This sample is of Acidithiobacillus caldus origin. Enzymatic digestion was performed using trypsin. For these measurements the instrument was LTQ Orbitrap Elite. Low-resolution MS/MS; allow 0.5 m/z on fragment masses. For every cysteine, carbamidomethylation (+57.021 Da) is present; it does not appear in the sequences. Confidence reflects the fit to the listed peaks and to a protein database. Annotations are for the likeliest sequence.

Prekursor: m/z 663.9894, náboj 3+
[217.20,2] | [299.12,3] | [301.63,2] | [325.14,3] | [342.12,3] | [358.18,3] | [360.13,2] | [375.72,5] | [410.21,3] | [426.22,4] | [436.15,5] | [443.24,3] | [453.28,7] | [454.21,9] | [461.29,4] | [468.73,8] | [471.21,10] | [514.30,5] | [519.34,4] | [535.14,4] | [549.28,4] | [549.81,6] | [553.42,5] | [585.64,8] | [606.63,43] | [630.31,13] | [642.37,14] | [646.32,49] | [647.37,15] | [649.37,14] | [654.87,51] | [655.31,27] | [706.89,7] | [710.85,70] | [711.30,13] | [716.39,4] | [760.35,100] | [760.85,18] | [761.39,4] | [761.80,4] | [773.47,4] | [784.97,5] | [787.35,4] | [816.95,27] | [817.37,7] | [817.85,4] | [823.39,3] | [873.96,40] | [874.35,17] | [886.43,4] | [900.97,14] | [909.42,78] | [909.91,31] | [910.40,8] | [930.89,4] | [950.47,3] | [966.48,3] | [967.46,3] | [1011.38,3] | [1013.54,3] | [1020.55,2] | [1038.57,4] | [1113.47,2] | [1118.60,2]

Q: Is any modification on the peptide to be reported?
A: Yes, the peptide has oxidation on M14.

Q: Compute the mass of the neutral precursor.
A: 1988.946 Da, where the mass equals 3 times (m/z − 1.00728).

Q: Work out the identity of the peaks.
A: {"646.32": "y11^2", "710.85": "y12^2", "760.35": "y13^2", "816.95": "y14^2", "873.96": "y15^2", "909.42": "y16^2", "630.31": "y17^3", "358.18": "b4", "471.21": "b5", "773.47": "b15^2", "453.28": "b5-H2O", "454.21": "b5-NH3", "655.31": "b13-H2O^2"}

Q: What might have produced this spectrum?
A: TAANLVEAFHGESM(ox)ANRR, 0.99

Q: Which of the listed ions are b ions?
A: b4, b5 and b15.

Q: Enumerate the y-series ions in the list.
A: y11, y12, y13, y14, y15, y16 and y17.

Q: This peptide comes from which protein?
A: Rubrerythrin (BAE27_10425, A0A1E7Z0M3), residues 8 to 25.

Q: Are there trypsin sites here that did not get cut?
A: 1, located after R17.